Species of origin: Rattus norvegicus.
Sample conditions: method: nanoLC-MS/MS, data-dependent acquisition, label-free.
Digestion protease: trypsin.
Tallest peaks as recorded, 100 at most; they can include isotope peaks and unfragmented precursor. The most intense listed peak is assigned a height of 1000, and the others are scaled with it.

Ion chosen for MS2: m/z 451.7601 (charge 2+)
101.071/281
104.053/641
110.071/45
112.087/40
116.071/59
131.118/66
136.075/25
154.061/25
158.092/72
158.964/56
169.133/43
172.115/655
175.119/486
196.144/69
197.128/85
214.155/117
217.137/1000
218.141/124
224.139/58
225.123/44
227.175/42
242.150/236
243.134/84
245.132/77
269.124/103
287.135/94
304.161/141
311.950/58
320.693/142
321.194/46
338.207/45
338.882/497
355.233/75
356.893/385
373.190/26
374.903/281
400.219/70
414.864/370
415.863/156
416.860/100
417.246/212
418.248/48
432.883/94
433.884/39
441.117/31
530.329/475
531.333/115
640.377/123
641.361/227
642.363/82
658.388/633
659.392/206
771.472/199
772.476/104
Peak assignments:
- a2, 217.137
- Imm-M, 104.053
- y5, 658.388
- y1, 175.119
- y4, 530.329
- Imm-Q, 101.071
- internal-LQ, 242.150
- y5-NH3, 641.361
- y3, 417.246
- y5 M+1, 659.392
- y6, 771.472
- y5-H2O²⁺, 320.693
- y2, 304.161
- a2 M+1, 218.141
- y5-H2O, 640.377
- internal-LQ-CO, 214.155
- y4 M+1, 531.333
- y6 M+1, 772.476
- y2-NH3, 287.135
- internal-LE, 243.134
- y5-NH3 M+1, 642.363
- b2, 245.132
- internal-LQL, 355.233
- y1-NH3, 158.092
- y3-NH3, 400.219
- y3 M+1, 418.248
- y5-H2O²⁺ M+1, 321.194
- internal-LE-H2O, 225.123
- internal-LL, 227.175
- Imm-R-NH3, 112.087
- b3, 373.190
Interpretation: MLQLLER
Confidence in the match: 0.99
Runners-up: -
Mods: none | Chemical formula: C39H71N11O11S | Mass error: +0.1 ppm | Share of listed intensity explained: 65% | Bonds covered: 6 of 6 | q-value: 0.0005 | From protein: Ethylmalonyl-CoA decarboxylase (Echdc1, Q6AYG5) | Protein positions: 75-81 | Protein's organism: Rattus norvegicus | Peptide ends: one end was not made by the enzyme | Stretches of unproven order: none